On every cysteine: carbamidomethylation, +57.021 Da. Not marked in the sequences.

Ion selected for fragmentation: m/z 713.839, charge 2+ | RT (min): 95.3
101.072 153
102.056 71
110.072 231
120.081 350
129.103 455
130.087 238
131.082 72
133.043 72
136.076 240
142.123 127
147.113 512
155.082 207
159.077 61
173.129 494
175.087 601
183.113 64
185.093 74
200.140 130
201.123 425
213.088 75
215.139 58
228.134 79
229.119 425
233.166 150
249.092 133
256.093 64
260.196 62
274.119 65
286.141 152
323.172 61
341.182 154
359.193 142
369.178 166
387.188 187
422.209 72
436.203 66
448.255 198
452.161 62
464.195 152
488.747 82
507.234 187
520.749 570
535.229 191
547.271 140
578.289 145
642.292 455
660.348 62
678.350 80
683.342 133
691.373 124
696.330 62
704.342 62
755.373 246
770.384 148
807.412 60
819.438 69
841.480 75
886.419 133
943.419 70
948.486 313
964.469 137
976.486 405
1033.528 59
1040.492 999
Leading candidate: LDGTPGMIGYGM[Oxidation]AK
Reliability: confident, 99%
Formula: C61H99N15O20S2 | Theoretical neutral mass: 1425.6632 Da | Share of listed intensity explained: 49% | Backbone bonds with an ion: 8 of 13 | Protein match: Dihydropteridine reductase (QDPR, P09417) | Position in protein: 141-154 | Protein's organism: Homo sapiens | Observed mass: 1425.663 Da | Order taken from the database: L1-D2, P5-G6, G9-Y10, G11-A13
Explained peaks: 129.103 is y1-H2O | 130.087 is y1-NH3 | 131.082 is internal GT-CO | 136.076 is imm. Y | 147.113 is y1 | 155.082 is internal PG | 159.077 is internal GT | 200.140 is y2-H2O | 201.123 is a2 | 229.119 is b2 | 286.141 is b3 | 359.193 is a4 | 369.178 is b4-H2O | 387.188 is b4 | 422.209 is y4 | 488.747 is y10-CH4SO^2+ | 520.749 is y10^2+ | 642.292 is y6 | 755.373 is y7 | 886.419 is y8 | 1040.492 is y10

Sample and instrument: The analysed material came from Homo sapiens. Experimental condition: method: Q Exactive, LC-MS/MS. Which fragmentation method? HCD.